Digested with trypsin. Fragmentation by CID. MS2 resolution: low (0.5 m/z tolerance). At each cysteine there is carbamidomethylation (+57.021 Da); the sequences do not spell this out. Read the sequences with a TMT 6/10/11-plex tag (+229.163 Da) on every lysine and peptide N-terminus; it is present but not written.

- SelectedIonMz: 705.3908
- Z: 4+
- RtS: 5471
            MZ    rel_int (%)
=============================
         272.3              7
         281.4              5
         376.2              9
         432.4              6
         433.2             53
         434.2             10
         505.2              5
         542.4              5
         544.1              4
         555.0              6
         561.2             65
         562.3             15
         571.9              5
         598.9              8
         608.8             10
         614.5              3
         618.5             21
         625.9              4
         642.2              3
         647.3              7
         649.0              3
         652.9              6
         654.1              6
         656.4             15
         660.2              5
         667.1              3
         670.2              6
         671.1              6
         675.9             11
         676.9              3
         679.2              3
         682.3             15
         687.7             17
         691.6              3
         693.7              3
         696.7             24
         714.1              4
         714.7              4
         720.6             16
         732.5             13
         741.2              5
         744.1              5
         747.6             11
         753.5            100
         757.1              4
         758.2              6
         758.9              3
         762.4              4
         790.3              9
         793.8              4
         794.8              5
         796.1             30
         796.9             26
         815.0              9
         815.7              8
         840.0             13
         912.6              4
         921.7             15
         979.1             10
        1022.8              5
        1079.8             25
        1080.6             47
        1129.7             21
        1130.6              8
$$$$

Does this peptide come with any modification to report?
No, none.

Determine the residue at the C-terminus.
Lysine, i.e. K.

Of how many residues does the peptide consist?
Its length is 21 residues.

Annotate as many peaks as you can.
y3 = 561.2; y2 = 433.2; b9++ = 618.5; b18++ = 1129.7; b14++ = 921.7; y3 iso1 = 562.3; b13++ or y13-H2O++ = 840.0; b11++ = 732.5; b10++ = 675.9; b15++ = 979.1; y2 iso1 = 434.2; y1 = 376.2

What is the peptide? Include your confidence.
IYPHGLVLLDLQSYDSDVQGK
Estimated confidence: 99%

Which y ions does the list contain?
y1, y2 and y3.